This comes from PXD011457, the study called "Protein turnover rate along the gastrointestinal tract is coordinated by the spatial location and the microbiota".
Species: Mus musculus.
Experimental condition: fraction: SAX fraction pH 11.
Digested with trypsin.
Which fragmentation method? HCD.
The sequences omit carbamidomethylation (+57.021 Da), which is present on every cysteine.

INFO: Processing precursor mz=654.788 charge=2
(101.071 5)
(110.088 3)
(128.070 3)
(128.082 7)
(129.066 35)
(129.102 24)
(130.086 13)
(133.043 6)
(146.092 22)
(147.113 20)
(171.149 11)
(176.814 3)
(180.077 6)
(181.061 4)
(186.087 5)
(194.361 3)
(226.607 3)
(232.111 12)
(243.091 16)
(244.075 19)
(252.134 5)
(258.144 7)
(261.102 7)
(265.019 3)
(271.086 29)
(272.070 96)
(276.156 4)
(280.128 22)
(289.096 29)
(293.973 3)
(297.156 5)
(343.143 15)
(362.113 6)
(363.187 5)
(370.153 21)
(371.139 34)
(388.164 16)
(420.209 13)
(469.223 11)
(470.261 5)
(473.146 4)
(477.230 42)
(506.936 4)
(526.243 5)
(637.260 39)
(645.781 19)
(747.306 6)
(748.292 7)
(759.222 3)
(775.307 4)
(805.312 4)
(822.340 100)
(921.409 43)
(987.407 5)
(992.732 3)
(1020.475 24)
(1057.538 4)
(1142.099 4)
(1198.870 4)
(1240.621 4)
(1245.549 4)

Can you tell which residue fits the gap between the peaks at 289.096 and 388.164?
The match is valine (V): gap 99.068, residue mass 99.068.

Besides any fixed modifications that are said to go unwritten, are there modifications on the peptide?
Nope.

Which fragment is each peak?
147.11 -> y1 | 276.16 -> y2 | 363.19 -> y3 | 420.21 -> y4 | 477.23 -> y5 | 637.26 -> y6 | 822.34 -> y8 | 921.41 -> y9 | 1020.48 -> y10 | 289.10 -> b2 | 388.16 -> b3 | 129.10 -> y1-H2O | 130.09 -> y1-NH3 | 258.14 -> y2-H2O | 747.31 -> y7-H2O | 748.29 -> y7-NH3 | 805.31 -> y8-NH3 | 271.09 -> b2-H2O | 272.07 -> b2-NH3 | 370.15 -> b3-H2O | 371.14 -> b3-NH3 | 469.22 -> b4-H2O | 526.24 -> b5-H2O | 101.07 -> a1 | 261.10 -> a2 | 645.78 -> p-H2O²⁺ | 186.09 -> int GQ | 362.11 -> int CGGS | 133.04 -> imm C(cam)

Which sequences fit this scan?
QCVVGQCGGSEK (very strong, 99%)

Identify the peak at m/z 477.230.
The signal at m/z 477.230 corresponds to y5, namely the last 5 residues (GGSEK), charge 1+.

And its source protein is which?
Conserved oligomeric Golgi complex subunit 1 (Cog1, Q9Z160), residues 628 to 639.

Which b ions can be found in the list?
b2 and b3.

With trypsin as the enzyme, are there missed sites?
Missed cleavages: none.